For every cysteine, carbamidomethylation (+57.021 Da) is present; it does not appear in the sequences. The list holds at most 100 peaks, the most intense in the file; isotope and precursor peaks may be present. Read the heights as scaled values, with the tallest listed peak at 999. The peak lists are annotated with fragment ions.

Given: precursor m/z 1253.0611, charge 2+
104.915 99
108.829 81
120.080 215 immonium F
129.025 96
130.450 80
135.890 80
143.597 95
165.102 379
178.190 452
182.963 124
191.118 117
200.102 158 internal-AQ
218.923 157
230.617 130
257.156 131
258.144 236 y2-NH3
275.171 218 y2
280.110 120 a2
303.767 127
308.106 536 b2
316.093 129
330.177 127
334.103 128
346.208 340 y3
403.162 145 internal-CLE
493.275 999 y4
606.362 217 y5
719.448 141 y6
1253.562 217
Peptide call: FCLEGM(+15.99)EESGSEGLDELIFAQK
Conf.: very likely, 90%
Alternative assignments: nothing close
Calculated mass: 2504.1087 Da | Matched intensity: 55% | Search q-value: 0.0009 | Measured neutral mass: 2504.108 Da

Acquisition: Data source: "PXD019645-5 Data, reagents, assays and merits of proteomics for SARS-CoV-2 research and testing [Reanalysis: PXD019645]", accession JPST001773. Proteins were proteolysed with trypsin. Mass spectrometer: Orbitrap Fusion Lumos.